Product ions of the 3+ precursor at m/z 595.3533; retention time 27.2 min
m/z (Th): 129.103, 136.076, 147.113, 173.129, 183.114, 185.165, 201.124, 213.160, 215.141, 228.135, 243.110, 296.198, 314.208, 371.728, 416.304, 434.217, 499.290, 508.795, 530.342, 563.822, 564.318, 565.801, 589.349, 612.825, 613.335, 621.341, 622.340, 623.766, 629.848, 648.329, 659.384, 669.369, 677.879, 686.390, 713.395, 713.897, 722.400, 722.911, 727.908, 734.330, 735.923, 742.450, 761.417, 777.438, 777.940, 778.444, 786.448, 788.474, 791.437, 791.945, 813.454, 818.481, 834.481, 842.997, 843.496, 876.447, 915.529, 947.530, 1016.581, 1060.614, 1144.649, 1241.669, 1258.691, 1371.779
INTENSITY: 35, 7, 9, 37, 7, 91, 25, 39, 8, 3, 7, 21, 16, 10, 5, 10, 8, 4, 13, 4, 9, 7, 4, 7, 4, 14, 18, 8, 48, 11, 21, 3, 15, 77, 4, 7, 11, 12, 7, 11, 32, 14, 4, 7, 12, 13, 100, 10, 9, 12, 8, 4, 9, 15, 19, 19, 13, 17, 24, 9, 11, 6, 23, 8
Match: VLTVINQTQKENLRK
ID confidence: very strong, 99%
Other candidates: -
Mods: none | Calculated monoisotopic mass: 1783.0316 Da | Precursor error: +3.6 ppm | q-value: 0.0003 | Protein match: Large ribosomal subunit protein uL29 (Rpl35, Q6ZWV7) | Taxon: Mus musculus | Observed mass: 1783.038 Da | Residues whose order the peaks leave open: Q9-K10, L13-R14
What each peak is:
129.103  y1-H2O+
147.113  y1+
173.129  int. TV-CO
183.114  int. TV-H2O
185.165  a2+
201.124  int. TV
213.160  b2+
215.141  int. LT
228.135  int. IN
243.110  int. NQ
296.198  b3-H2O+
314.208  b3+
416.304  y3+
508.795  y8++
530.342  y4+
563.822  y9-H2O++
564.318  y9-NH3++
589.349  prec-H2O+++
621.341  y10-NH3++
629.848  y10++
659.384  y5+
677.879  y11-NH3++
686.390  y11++
735.923  y12++
777.438  y13-H2O++
777.940  y13-NH3++
778.444  y13-NH3++ isotope
786.448  y13++
834.481  y14-NH3++
842.997  y14++
843.496  y14++ isotope
915.529  y7+
1016.581  y8+
1144.649  y9+
1241.669  y10-NH3+
1258.691  y10+
1371.779  y11+

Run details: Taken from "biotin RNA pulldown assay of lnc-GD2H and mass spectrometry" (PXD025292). The sample was obtained from Mus musculus. Experimental condition: strain: C2C12; material: myoblast cell protein extract; treatment: biotinylated lnc-GD2H RNA pulldown; extract: streptavidin RNA pulldown, excised gel band. The digest was prepared with trypsin. Mass spectrometer: Q Exactive.